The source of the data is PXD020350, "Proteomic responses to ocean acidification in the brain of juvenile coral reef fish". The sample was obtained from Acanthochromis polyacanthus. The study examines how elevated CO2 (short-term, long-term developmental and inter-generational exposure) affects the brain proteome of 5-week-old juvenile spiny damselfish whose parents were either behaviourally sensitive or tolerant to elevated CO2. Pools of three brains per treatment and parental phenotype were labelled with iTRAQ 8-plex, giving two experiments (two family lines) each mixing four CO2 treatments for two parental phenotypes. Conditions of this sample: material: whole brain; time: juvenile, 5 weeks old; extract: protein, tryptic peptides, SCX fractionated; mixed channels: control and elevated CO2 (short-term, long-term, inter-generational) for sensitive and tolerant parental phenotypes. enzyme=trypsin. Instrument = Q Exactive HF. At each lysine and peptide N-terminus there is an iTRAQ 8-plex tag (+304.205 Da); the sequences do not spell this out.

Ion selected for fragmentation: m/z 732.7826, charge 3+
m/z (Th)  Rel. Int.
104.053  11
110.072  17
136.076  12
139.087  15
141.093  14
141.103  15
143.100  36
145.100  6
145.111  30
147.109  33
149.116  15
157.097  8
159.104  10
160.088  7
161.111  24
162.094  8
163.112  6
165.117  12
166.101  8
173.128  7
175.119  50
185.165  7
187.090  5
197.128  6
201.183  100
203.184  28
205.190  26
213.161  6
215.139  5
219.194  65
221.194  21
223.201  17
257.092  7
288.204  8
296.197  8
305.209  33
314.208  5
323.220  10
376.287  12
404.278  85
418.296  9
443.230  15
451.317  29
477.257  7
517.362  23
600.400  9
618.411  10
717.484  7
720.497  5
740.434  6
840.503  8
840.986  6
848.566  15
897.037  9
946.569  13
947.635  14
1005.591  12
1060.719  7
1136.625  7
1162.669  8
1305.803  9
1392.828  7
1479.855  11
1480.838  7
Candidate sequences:
  VITVSSGGMLVQKLR 0.99
Modifications: only the fixed ones
Formula: C83[13C]14H174N26[15N]2O26S
Monoisotopic mass: 2195.3285 Da
Error: -1.2 ppm
Bonds covered: 13 of 14
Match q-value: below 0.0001
From protein: Dehydrogenase/reductase 12-like a (A0A3Q1EZH8)
Measured neutral mass: 2195.326 Da
Stretches of unproven order: none
What each peak is: 104.053: immonium M, 175.119: y1, 288.204: y2, 296.197: int ITV-H2O, 314.208: int ITV, 376.287: a1, 404.278: b1, 517.362: b2, 600.400: b3-H2O, 618.411: b3, 717.484: b4, 720.497: y3, 740.434: y11 2+, 840.503: y13 2+, 848.566: y4, 897.037: y14 2+, 946.569: b13-NH3 2+, 947.635: y5, 1005.591: b8, 1060.719: y6, 1136.625: b9, 1305.803: y9, 1392.828: y10, 1479.855: y11